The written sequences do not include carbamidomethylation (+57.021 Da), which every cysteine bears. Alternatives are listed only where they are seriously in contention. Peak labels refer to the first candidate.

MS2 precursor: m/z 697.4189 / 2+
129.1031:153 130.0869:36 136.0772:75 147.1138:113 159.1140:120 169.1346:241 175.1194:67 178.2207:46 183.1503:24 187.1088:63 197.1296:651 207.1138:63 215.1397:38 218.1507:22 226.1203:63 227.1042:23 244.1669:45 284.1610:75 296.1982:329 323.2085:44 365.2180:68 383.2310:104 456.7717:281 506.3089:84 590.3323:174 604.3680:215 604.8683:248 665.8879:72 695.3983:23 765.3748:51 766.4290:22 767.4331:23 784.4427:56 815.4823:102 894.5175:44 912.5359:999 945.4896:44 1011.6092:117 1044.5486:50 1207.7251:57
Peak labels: 129.1031 y1-H2O, 130.0869 y1-NH3, 147.1138 y1, 159.1140 a2, 169.1346 int VP-CO, 187.1088 b2, 197.1296 int VP, 218.1507 y2, 226.1203 int PQ, 284.1610 b3, 296.1982 int VPV, 323.2085 int PPK, 365.2180 y3, 383.2310 b4, 456.7717 y8(2+), 506.3089 y9(2+), 590.3323 y5, 604.3680 y11(2+), 604.8683 y11(2+) isotope, 695.3983 int PPKPQF, 815.4823 y7, 912.5359 y8, 1011.6092 y9, 1207.7251 y11
Peptide call: SVPVVPPKPQFAK [near certain, 99%]
PTMs: none | Elemental formula: C67H108N16O16 | Matched intensity: 86% | Cleavages seen: 9 of 12 | Observed mass: 1392.823 Da

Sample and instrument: Sample conditions: run type: standard; material: synthetic tryptic peptide pool. Instrument: Orbitrap Fusion ETD, HCD. Origin: chemical peptide synthesis.